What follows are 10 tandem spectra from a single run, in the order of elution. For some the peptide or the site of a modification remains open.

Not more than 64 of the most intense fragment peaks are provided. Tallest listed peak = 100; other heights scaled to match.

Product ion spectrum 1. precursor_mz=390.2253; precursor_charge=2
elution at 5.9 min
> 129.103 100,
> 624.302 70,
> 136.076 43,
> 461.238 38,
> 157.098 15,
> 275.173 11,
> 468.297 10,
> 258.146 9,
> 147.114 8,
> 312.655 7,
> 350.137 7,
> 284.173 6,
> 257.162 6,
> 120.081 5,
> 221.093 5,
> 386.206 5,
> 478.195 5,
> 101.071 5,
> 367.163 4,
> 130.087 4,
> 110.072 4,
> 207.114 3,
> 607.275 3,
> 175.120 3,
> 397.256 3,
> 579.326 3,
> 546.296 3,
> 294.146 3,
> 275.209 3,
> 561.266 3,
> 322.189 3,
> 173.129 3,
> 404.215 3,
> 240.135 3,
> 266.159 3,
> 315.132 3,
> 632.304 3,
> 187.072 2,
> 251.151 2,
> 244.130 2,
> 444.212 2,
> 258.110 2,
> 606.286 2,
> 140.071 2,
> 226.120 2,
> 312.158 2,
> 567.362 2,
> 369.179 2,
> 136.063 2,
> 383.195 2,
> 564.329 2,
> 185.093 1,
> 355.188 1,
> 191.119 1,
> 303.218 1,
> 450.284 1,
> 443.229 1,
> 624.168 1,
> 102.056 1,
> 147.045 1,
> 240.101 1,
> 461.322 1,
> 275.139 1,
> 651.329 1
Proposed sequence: (pyro)-ETVALHK, probability 0.35
Explained peaks: 102.056 Imm-E, 110.072 Imm-H, 129.103 y1-H2O, 130.087 y1-NH3, 147.114 y1, 185.093 a2, 284.173 y2, 294.146 b3-H2O, 312.158 b3, 383.195 b4, 397.256 y3, 450.284 y4-H2O, 468.297 y4, 567.362 y5

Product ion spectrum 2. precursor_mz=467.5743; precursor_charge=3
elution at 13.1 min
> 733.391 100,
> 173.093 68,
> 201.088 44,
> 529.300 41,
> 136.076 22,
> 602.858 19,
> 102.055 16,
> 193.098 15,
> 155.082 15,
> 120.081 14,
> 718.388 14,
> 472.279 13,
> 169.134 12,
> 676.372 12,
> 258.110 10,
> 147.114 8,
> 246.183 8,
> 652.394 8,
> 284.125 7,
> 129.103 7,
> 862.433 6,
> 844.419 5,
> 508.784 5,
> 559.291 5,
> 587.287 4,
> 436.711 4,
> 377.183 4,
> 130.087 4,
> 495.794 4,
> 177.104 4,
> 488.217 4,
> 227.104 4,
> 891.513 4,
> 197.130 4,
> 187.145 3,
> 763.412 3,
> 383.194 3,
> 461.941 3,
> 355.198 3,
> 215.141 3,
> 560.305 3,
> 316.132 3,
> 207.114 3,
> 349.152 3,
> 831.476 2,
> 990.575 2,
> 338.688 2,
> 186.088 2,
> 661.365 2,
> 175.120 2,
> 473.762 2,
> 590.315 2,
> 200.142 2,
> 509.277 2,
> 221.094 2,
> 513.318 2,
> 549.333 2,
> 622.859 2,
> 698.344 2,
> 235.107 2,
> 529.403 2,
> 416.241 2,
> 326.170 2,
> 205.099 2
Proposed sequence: GYYANLGTEAGKR with an M+1 precursor, probability 0.85
Explained intensity: 15%
Explained peaks: 102.055 Imm-E, 136.076 Imm-Y, 175.120 y1, 193.098 a2, 221.094 b2, 416.241 y8++, 508.784 y10++, 590.315 y11++, 661.365 y6, 718.388 y7, 831.476 y8

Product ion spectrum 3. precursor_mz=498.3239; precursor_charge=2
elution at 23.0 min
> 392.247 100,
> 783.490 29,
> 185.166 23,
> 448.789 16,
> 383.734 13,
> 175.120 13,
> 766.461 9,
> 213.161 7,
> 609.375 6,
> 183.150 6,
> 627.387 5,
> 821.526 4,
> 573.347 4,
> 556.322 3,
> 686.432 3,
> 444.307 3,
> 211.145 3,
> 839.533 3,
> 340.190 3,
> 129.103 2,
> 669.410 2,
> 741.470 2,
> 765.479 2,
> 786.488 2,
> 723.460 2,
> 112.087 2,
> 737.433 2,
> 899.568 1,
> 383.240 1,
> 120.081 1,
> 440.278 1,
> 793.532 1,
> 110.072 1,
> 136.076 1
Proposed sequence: VLPIELRR, probability 0.99
Explained intensity: 92%
Cleavage: one end was not made by the enzyme
Explained peaks: 112.087 Imm-R-NH3, 175.120 y1, 183.150 int. LP-CO, 185.166 a2, 211.145 int. LP, 213.161 b2, 340.190 int. PIE, 383.240 y6-H2O++, 383.734 y6-NH3++, 392.247 y6++, 440.278 y7-NH3++, 444.307 y3, 448.789 y7++, 556.322 y4-NH3, 573.347 y4, 609.375 int. PIELR, 669.410 y5-NH3, 686.432 y5, 765.479 y6-H2O, 766.461 y6-NH3, 783.490 y6, 793.532 a7, 821.526 b7

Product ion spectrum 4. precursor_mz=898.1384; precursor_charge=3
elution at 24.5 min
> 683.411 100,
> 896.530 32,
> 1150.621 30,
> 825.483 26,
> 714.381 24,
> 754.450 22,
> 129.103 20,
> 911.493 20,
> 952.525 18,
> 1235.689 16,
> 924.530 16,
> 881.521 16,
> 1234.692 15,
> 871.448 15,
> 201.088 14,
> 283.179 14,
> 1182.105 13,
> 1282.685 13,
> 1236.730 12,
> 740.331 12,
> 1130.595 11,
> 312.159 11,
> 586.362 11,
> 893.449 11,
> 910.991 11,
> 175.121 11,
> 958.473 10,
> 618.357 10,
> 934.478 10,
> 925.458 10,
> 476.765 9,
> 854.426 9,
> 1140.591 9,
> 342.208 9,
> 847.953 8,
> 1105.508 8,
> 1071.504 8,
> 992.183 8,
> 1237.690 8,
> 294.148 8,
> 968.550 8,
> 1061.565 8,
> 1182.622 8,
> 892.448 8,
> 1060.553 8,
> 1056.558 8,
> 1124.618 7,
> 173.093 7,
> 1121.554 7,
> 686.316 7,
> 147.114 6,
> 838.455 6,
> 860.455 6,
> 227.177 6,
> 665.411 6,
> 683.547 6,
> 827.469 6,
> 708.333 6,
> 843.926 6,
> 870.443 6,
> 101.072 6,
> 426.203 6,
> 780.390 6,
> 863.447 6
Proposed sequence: ETVNQWLKGPGAQGGGSQAAAPPGTALK with an M+1 precursor, probability 0.90
Explained intensity: 53%
Explained peaks: 101.072 Imm-Q, 129.103 y1-H2O, 147.114 y1, 173.093 int. TA, 283.179 int. KGP, 312.159 b3-H2O, 342.208 y7++, 426.203 b4-H2O, 586.362 y6, 665.411 y7-H2O, 683.411 y7, 740.331 b6-H2O, 754.450 y8, 825.483 y9, 854.426 b7-NH3, 871.448 b7, 896.530 y10, 910.991 y21++, 911.493 y21++ isotope, 925.458 b19-NH3++, 1056.558 b9, 1060.553 y23++, 1121.554 b24-H2O++, 1124.618 y24++, 1150.621 y13-H2O, 1282.685 y15

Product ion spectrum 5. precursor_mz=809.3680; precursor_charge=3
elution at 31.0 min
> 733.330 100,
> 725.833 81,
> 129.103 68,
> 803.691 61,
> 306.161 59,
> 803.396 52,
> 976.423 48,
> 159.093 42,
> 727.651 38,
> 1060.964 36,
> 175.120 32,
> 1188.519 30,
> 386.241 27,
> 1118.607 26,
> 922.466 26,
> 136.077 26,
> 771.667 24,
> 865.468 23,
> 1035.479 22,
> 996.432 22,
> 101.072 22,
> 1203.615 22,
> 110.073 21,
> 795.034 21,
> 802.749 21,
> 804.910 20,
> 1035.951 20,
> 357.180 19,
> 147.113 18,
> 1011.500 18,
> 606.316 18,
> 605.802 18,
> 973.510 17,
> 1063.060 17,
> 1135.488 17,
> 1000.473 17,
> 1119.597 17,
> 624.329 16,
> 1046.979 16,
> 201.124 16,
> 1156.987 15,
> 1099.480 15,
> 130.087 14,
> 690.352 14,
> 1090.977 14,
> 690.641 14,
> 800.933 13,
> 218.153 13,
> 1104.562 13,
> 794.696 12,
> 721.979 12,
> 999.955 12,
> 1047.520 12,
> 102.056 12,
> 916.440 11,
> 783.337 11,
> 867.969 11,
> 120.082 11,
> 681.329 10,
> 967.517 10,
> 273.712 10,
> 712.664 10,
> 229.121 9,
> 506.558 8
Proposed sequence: LDQALLQTGPYPDSYYQEMR + a potassium ion in place of a proton (+37.956 Da) (site open), probability 0.25
Explained peaks: 101.072 Imm-Q, 102.056 Imm-E, 136.077 Imm-Y, 175.120 y1, 201.124 a2, 229.121 b2, 306.161 y2, 357.180 b3, 690.641 y17+++, 733.330 y18+++, 771.667 y19+++, 803.691 prec-NH3+++, 865.468 b8-H2O, 976.423 y7, 999.955 y16++, 1035.479 y17++, 1090.977 y18-NH3++, 1099.480 y18++, 1156.987 y19++

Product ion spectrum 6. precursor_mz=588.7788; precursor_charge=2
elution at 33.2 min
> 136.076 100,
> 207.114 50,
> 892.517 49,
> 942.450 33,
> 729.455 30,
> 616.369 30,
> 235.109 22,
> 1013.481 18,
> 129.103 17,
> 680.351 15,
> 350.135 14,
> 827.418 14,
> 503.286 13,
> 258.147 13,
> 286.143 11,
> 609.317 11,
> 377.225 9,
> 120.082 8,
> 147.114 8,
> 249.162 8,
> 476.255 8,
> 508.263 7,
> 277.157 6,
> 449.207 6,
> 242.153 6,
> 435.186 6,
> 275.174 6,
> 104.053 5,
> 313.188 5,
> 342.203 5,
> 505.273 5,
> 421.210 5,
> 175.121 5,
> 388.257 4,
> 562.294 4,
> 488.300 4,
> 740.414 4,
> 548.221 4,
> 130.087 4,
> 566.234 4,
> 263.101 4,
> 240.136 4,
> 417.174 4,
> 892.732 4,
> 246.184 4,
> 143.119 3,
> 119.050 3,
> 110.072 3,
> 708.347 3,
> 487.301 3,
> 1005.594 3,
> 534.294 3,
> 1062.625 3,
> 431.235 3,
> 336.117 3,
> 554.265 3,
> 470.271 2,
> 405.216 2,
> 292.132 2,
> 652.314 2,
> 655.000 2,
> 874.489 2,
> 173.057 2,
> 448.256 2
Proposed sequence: YADFATMMVK, probability 0.99
Explained intensity: 53%
Cleavage: one end was not made by the enzyme
Explained peaks: 104.053 Imm-M, 120.082 Imm-F, 129.103 y1-H2O, 130.087 y1-NH3, 136.076 Imm-Y, 147.114 y1, 207.114 a2, 235.109 b2, 246.184 y2, 350.135 b3, 377.225 y3, 508.263 y4, 609.317 y5, 680.351 y6, 827.418 y7, 942.450 y8, 1013.481 y9

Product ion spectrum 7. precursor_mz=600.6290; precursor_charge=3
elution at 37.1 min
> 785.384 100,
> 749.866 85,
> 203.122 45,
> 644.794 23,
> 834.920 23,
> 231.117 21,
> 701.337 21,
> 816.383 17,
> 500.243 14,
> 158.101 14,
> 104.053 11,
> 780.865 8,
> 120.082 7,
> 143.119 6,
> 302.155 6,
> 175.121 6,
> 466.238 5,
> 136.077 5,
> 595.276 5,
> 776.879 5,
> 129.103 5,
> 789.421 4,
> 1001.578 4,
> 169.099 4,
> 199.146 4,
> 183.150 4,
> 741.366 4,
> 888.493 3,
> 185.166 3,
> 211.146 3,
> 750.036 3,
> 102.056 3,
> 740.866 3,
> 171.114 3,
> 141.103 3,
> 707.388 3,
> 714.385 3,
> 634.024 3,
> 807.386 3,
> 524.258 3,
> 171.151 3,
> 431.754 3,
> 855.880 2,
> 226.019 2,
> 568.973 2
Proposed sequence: MVAPIVEELSNEYAGR and a sodium ion in place of a proton (+21.982 Da), position not fixed by the fragments, probability 0.90
Explained peaks: 102.056 Imm-E, 104.053 Imm-M, 136.077 Imm-Y, 141.103 int. AP-CO, 143.119 int. VA-CO, 169.099 int. AP, 171.114 int. VA, 175.121 y1, 183.150 int. PI-CO, 203.122 a2, 211.146 int. PI, 231.117 b2, 302.155 b3, 466.238 y4, 500.243 y13+++, 644.794 y11++, 701.337 y12++, 740.866 y13-H2O++, 741.366 y13-H2O++ isotope, 749.866 y13++, 776.879 y14-NH3++, 785.384 y14++, 834.920 y15++

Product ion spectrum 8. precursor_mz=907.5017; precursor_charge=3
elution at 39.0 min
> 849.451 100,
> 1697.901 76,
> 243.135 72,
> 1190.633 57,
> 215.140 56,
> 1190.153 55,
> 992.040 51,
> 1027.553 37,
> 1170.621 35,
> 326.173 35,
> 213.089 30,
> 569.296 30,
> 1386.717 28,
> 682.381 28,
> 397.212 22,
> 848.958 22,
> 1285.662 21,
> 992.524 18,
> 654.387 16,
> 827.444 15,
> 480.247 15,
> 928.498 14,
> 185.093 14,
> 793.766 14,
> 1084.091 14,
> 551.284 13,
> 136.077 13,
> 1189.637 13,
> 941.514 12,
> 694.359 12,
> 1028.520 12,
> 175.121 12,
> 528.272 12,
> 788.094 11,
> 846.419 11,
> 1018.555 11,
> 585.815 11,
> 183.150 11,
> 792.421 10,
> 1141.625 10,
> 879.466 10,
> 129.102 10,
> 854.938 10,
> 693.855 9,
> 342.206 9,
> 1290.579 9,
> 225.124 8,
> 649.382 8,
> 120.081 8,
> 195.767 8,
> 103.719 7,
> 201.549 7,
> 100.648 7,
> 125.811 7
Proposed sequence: EIVPDLATALPTITN(deam)GGKTYTFQLR, probability 0.90
Explained intensity: 74%
Explained peaks: 120.081 Imm-F, 136.077 Imm-Y, 175.121 y1, 185.093 int. PD-CO, 213.089 int. PD, 215.140 a2, 225.124 b2-H2O, 243.135 b2, 326.173 int. PDL, 342.206 b3, 397.212 int. PDLA, 528.272 int. PTITN(deam), 569.296 int. PDLATA, 585.815 y10++, 693.855 y12++, 694.359 y12++ isotope, 792.421 y14-NH3++, 793.766 y22+++, 827.444 y6, 849.451 y15++, 928.498 y7, 941.514 y17++, 992.040 y18++, 1018.555 y19-H2O++, 1027.553 y19++, 1084.091 y20++, 1141.625 y21++, 1170.621 y10, 1190.153 y22++, 1285.662 y11, 1386.717 y12, 1697.901 y15

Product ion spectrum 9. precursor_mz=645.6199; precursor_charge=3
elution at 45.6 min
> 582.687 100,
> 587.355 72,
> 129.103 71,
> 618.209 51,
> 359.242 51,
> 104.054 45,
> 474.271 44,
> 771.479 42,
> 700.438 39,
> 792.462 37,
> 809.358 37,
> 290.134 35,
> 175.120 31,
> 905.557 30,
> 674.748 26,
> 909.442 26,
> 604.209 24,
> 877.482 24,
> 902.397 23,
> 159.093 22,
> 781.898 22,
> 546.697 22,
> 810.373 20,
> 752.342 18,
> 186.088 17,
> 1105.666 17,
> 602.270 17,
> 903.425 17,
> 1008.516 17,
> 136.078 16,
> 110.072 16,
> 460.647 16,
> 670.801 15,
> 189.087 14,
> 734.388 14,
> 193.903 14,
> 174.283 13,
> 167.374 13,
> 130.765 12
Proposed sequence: MWNYASEEDAILDALR + a potassium ion in place of a proton (+37.956 Da) (site open), probability 0.90
Explained peaks: 104.054 Imm-M, 136.078 Imm-Y, 159.093 Imm-W, 175.120 y1, 290.134 a2, 359.242 y3, 474.271 y4, 587.355 y5, 670.801 y12++, 700.438 y6, 752.342 y13++, 771.479 y7, 809.358 y14++, 902.397 y15++

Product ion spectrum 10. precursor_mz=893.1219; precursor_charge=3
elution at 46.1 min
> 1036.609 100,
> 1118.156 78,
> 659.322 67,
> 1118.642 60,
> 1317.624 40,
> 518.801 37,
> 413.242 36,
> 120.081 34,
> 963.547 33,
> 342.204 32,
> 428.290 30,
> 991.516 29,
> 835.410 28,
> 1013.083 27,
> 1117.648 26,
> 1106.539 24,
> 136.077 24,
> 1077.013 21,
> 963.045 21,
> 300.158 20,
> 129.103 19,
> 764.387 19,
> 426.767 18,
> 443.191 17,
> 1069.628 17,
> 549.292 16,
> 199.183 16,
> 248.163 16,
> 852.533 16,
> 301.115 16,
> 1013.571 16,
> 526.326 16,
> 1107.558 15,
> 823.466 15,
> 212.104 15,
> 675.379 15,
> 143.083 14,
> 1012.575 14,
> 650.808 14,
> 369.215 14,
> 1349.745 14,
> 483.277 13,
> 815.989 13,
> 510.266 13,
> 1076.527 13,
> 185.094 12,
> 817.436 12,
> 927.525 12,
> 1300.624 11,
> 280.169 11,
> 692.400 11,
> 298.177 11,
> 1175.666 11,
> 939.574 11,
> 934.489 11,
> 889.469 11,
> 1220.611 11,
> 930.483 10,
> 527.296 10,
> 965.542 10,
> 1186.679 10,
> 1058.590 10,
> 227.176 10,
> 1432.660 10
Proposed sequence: LIDLAPSIAGFFDPNN(deam)GGLSQTAETK, probability 0.85
Explained intensity: 37%
Explained peaks: 120.081 Imm-F, 129.103 y1-H2O, 199.183 a2, 227.176 b2, 248.163 y2, 280.169 int. PSI-H2O, 298.177 int. PSI, 300.158 int. DLA, 342.204 b3, 369.215 int. LAPS, 413.242 int. IDLA, 526.326 b5, 549.292 y5, 650.808 y13-NH3++, 659.322 y13++, 692.400 b7-H2O, 764.387 y7, 934.489 y9, 991.516 y10, 1076.527 y21++, 1106.539 y11, 1300.624 y13-NH3, 1317.624 y13, 1432.660 y14

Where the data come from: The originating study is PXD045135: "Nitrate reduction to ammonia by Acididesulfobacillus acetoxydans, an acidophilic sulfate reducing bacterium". The specimen is from Acididesulfobacillus acetoxydans. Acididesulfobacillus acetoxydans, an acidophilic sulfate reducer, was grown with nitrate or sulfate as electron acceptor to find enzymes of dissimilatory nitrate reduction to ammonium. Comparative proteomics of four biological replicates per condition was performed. Recorded for this sample: strain: DSM 29876; material: cells; medium: anoxic basal medium with glycerol and yeast extract; time: mid-exponential phase; treatment: nitrate as electron acceptor (20 mM nitrate). Protein cleavage by trypsin. Instrument: Orbitrap Exploris 480 (fragmentation by HCD).